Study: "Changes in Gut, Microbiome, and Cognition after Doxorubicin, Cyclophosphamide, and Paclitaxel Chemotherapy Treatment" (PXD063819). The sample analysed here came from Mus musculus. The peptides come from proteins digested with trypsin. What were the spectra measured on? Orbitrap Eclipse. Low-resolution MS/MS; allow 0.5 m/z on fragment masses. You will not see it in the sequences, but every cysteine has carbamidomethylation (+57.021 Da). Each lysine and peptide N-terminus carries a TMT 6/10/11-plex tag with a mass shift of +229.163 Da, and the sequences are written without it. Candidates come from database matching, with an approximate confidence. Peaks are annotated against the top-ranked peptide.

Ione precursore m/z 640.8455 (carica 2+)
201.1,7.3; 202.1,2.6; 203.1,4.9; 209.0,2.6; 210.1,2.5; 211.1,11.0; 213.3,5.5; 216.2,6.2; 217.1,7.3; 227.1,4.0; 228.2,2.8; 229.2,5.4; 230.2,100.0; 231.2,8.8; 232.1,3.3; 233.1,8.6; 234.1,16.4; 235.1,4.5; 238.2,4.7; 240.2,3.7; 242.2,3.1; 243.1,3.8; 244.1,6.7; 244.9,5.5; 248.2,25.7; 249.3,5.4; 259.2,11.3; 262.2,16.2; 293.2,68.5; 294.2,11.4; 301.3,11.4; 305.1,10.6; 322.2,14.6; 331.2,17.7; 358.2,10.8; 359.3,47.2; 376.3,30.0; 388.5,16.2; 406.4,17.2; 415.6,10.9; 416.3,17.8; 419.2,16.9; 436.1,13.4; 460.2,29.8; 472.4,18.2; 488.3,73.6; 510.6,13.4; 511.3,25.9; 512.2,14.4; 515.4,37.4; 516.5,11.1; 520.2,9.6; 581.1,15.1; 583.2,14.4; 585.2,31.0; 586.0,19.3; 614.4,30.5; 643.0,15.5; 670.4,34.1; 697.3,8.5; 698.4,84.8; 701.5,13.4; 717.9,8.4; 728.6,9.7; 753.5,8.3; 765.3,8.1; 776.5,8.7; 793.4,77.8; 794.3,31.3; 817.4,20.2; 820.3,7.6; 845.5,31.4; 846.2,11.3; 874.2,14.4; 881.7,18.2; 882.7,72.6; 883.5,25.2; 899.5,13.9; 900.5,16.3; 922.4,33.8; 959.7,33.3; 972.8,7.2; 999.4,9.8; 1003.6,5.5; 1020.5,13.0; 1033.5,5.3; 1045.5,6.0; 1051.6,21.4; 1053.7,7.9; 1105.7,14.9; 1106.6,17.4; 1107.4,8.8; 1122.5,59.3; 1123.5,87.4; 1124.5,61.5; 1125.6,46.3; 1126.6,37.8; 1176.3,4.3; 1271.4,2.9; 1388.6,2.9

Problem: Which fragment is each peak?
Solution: 322.2 y(2) +FR, 436.1 y(3) +N, 583.2 y(4) +F, 793.4 y(6) +PL, 922.4 y(7) +E, 359.3 b(1) +E, 488.3 b(2) +E, 585.2 b(3) +P, 698.4 b(4) +L, 845.5 b(5) +F, 959.7 b(6) +N, 1106.6 b(7) +F, 305.1 y(2)-NH3, 419.2 y(3)-NH3, 776.5 y(6)-NH3, 331.2 a(1), 460.2 a(2), 794.3 y(6) iso1, 1107.4 b(7) iso1

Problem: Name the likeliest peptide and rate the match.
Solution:
* EEPLFNFR (0.99)

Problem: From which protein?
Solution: Gem-associated protein 5 (Gemin5, Q8BX17), residues 672 to 679.

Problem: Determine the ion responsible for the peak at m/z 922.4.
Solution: The peak at m/z 922.4 is y(7): the last 7 residues (EPLFNFR), charge 1+.